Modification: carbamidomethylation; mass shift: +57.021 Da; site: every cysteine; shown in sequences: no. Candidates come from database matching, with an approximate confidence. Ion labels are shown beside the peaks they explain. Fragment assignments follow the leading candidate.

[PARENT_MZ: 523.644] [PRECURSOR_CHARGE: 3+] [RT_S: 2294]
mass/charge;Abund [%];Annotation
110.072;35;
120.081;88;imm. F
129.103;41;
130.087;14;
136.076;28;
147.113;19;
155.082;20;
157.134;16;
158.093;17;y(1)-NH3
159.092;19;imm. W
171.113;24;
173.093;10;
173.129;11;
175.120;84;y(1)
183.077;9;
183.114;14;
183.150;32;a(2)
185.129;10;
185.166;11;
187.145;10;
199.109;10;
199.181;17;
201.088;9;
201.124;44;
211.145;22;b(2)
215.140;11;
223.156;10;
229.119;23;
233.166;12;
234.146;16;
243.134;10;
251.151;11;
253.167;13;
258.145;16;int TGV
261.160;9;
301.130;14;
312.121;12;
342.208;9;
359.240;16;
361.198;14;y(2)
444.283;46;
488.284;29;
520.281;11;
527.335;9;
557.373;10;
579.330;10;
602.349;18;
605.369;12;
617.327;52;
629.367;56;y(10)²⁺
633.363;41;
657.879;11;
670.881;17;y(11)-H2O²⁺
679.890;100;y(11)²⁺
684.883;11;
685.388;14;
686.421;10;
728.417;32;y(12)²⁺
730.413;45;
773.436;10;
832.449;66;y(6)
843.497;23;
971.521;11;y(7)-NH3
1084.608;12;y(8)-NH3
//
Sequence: IPTGVLRPFLNWR
Assignment confidence: 99%
PTMs: none; Molecular formula: C75H117N21O16; Backbone bonds with an ion: 6 of 12; Protein: Lactotransferrin (LTF, H0VHZ5); Location: 148-160; Residues whose order the peaks leave open: G4-R7, P8-N11

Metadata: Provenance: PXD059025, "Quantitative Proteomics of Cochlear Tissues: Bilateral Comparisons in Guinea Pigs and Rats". The study covers Rattus norvegicus and Cavia porcellus. Conditions of this sample: run type: fraction series; material: cochlea (whole tissue); health: healthy; extract: SDS-PAGE in-gel trypsin digest; fraction: gel slice 4. Enzyme: trypsin. Which instrument and fragmentation? Q Exactive and HCD.